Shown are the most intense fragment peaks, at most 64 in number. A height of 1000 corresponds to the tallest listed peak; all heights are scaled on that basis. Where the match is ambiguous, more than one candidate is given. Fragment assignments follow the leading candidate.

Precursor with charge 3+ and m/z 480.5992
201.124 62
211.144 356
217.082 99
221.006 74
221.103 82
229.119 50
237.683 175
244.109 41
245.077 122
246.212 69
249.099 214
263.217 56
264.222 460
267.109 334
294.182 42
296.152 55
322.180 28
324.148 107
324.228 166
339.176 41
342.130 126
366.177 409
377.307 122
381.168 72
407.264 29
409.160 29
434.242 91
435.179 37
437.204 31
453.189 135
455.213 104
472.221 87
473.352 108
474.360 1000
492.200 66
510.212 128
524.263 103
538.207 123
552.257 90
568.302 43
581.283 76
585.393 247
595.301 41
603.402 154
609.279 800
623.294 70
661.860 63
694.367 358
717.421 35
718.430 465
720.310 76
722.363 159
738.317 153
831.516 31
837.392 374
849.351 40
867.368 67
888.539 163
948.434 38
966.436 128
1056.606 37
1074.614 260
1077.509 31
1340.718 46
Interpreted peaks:
y2 +LK[Label:2H(4)] 264.222
y3 +L 377.307
y4 +P 474.360
y4(2+) 237.683
y5 +E 603.402
y6 +D 718.430
y7 +L 831.516
y8 +G 888.539
y9 +W 1074.614
y11 +EH 1340.718
b2 +VE 229.119
b3 +H 366.177
b4 +W 552.257
b5 +G 609.279
b6 +L 722.363
b7 +D 837.392
b8 +E 966.436
y2-18 246.212
y5-18 585.393
y9-18 1056.606
y11-18(2+) 661.860
a2 201.124
a4 524.263
a5 581.283
a6 694.367
int(PL) 211.144
int(DE-28) 217.082
int(WG) 244.109
int(DE) 245.077
int(EH-18) 249.099
int(EH) 267.109
int(HW-28) 296.152
int(HW) 324.148
int(PLL) 324.228
int(DEP) 342.130
int(HWG) 381.168
int(EHW-18) 435.179
int(EHW) 453.189
int(LDEP) 455.213
int(WGLD) 472.221
int(EHWG) 510.212
Likeliest peptide: VEHWGLDEPLLK[Label:2H(4)] (99%)
Formula: C67H98[2H]4N16O19; Monoisotopic mass: 1438.7758 Da; Precursor error: -0.0 ppm; Bonds covered: 10 of 11; Residues the ladder does not order: L11-K12

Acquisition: The sample comes from Homo sapiens. Digestion enzyme: trypsin. Run on Q Exactive HF-X. Processing: isotope clusters collapsed and converted to charge 1; other peaks left as measured.